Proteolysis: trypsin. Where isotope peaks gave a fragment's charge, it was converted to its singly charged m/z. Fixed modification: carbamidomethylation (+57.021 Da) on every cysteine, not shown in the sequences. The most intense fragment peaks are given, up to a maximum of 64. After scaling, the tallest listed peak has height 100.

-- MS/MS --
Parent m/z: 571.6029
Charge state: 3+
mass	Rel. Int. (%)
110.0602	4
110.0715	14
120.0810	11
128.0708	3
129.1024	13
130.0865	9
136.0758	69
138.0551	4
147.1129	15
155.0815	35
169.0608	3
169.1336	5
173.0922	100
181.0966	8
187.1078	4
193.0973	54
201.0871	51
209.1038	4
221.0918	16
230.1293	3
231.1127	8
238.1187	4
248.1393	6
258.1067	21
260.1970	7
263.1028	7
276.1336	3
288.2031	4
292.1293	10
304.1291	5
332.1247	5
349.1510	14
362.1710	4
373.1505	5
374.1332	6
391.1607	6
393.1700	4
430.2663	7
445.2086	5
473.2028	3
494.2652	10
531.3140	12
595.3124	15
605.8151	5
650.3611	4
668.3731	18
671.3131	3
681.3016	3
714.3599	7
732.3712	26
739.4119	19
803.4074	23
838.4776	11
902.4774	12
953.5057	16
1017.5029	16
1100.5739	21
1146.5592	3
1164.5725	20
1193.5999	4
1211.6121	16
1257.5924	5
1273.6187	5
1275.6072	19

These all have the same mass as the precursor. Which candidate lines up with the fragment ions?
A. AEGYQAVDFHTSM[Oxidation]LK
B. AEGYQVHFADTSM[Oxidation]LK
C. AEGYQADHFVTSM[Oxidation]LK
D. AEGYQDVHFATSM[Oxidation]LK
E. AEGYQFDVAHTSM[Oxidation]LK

Chosen: E (AEGYQFDVAHTSM[Oxidation]LK). Matched b and y ions per candidate: 8 for A, 7 for B, 7 for C, 7 for D and 11 for E.

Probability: 99%
Peaks accounted for: a2+ = 173.0922; immonium Y = 136.0758; internal GY-CO = 193.0973; b2+ = 201.0871; y6+ = 732.3712; y7+ = 803.4074; b3+ = 258.1067; y10-CH4SO+ = 1100.5739; y10+ = 1164.5725; y7-CH4SO+ = 739.4119; y11-NH3+ = 1275.6072; y6-CH4SO+ = 668.3731; internal GY = 221.0918; y9+ = 1017.5029; y9-CH4SO+ = 953.5057; y5+ = 595.3124; y1+ = 147.1129; immonium H = 110.0715; internal GYQ = 349.1510; y1-H2O+ = 129.1024; y5-CH4SO+ = 531.3140; y8+ = 902.4774; immonium F = 120.0810; y8-CH4SO+ = 838.4776; internal YQ = 292.1293; y4+ = 494.2652; y1-NH3+ = 130.0865; y2+ = 260.1970; y4-CH4SO+ = 430.2663; internal FD = 263.1028; y6-H2O+ = 714.3599; internal QF-CO = 248.1393; internal QFD = 391.1607; internal FDV = 362.1710; internal AH = 209.1038; internal QF = 276.1336; y10-H2O+ = 1146.5592